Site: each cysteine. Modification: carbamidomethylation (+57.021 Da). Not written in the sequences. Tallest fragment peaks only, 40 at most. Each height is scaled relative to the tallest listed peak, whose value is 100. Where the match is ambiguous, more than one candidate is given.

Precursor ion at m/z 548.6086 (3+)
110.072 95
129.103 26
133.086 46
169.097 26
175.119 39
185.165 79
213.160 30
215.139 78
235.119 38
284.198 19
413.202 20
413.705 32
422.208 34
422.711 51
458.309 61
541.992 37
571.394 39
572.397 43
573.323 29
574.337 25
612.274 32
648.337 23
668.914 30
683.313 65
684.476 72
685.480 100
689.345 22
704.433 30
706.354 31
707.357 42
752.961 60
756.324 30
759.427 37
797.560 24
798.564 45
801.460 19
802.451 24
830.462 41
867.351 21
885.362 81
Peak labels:
759.43,y7
830.46,y8
612.27,b7
683.31,b8
129.10,y1-H2O
110.07,H immonium
Candidate: HSATASGAMADIEALAK, 90%
Precursor error: +3.3 ppm | Matched intensity: 18% | Cleavages seen: 4 of 16 | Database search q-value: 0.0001 | Order not fixed by the main ion series: H1-G7, D11-K17
Looks chimeric with: HPAIGTEHILLGILR (3+), giving y1 175.12, b2 235.12, y4 458.31, y5 571.39, y6 684.48, b7 706.35, y7 797.56

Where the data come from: Organism: Moorella thermoacetica ATCC 39073. The protein sample was treated with trypsin for digestion. Spectra from Orbitrap Fusion Lumos, fragmentation method HCD.